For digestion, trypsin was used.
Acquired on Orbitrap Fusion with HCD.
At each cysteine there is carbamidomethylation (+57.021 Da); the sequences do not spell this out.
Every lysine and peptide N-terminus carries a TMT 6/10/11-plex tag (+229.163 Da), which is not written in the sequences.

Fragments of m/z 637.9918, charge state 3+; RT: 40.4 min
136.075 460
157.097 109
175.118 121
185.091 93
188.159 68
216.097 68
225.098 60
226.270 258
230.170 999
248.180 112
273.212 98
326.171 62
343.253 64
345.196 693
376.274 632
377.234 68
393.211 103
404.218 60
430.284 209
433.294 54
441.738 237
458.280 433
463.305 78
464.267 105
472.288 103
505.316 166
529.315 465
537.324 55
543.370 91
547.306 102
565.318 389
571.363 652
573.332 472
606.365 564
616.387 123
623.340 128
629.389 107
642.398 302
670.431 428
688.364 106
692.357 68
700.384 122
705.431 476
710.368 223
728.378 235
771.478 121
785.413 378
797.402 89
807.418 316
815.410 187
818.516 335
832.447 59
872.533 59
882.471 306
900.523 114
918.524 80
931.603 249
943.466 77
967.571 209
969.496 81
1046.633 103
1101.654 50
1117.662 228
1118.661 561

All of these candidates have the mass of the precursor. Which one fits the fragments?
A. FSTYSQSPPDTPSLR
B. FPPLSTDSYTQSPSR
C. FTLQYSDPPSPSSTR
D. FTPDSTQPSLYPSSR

A, namely FSTYSQSPPDTPSLR. The b and y ions that match come to 15 for A, 2 for B, 3 for C and 2 for D.

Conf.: firm
Fragment matches: imm. Y at 136.075, y1 at 175.118, intact tag at 230.170, b1 at 377.234, y7++ at 393.211, y8++ at 441.738, b2 at 464.267, y4 at 472.288, a3 at 537.324, b3-H2O at 547.306, b3 at 565.318, y5 at 573.332, y6 at 688.364, a4 at 700.384, b4-H2O at 710.368, b4 at 728.378, y7 at 785.413, b5-H2O at 797.402, b5 at 815.410, y8 at 882.471, b6 at 943.466, y9 at 969.496